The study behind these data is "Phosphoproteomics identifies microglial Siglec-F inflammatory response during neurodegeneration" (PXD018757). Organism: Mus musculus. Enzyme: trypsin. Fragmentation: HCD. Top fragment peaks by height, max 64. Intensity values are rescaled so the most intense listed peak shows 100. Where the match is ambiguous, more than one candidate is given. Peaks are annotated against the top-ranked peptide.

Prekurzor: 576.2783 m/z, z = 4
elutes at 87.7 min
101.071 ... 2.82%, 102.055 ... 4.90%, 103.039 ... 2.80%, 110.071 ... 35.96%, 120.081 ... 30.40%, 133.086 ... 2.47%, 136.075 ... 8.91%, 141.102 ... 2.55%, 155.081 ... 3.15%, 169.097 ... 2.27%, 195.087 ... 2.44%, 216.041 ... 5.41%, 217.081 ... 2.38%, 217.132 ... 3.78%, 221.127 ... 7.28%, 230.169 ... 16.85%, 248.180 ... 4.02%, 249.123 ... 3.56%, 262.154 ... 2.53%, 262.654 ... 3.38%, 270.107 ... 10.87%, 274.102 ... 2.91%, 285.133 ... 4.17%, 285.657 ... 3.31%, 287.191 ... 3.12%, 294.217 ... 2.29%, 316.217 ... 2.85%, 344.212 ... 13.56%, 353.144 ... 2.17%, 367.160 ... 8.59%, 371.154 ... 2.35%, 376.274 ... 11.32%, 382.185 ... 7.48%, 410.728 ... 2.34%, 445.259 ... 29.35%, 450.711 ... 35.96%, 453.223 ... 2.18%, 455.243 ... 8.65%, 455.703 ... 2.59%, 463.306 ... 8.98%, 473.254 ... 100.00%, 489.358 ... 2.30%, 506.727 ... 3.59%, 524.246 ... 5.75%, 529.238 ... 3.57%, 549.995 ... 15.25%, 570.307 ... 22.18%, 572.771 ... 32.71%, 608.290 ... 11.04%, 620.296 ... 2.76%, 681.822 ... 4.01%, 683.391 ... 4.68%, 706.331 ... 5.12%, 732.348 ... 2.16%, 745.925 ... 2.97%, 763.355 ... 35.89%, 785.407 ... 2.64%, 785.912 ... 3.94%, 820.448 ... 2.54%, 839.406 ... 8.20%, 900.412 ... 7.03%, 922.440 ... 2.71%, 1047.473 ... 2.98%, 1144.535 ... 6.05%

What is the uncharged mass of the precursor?
2301.084 Da, the result of (m/z minus 1.00728) times 4.

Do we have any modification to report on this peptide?
Yes, it has a TMT 6/10/11-plex tag on the N-terminus, phosphorylation on Y15 and a TMT 6/10/11-plex tag on K17.

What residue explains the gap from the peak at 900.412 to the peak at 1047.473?
Gap 147.061: phenylalanine (F), residue mass 147.068.

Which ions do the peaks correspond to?
- 376.274: y1 +K[TMT6plex]
- 463.306: y2 +S
- 706.331: y3 +Y[Phospho]
- 763.355: y4 +G
- 382.185: y4^2
- 900.412: y5 +H
- 450.711: y5^2
- 1047.473: y6 +F
- 524.246: y6^2
- 1144.535: y7 +P
- 572.771: y7^2
- 608.290: y8^2 +A
- 681.822: y9^2 +F
- 732.348: y10^2 +T
- 287.191: b1 +[TMT6plex]-G
- 344.212: b2 +G
- 473.254: b3 +E
- 570.307: b4 +P
- 839.406: b7 +PGD
- 455.243: b3-18
- 922.440: b8-18
- 316.217: a2
- 445.259: a3
- 141.102: internal-AP-28
- 155.081: internal-PG
- 169.097: internal-AP
- 195.087: internal-HG
- 217.081: internal-DT
- 221.127: internal-TF-28
- 249.123: internal-TF
- 270.107: internal-PGD
- 274.102: internal-GDT
- 285.133: internal-FH
- 367.160: internal-PPGD
- 371.154: internal-PGDT
- 453.223: internal-APFH
- 102.055: immonium E
- 110.071: immonium H
- 120.081: immonium F
- 136.075: immonium Y
- 216.041: immonium Y(ph)
- 230.169: whole tag

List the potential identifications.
{"[TMT6plex]-GGEPPGDTFAPFHGY[Phospho]SK[TMT6plex]": "99%"}

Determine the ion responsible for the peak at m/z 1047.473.
For m/z 1047.473, the assignment is y6: the last 6 residues (FHGYSK), charge 1+.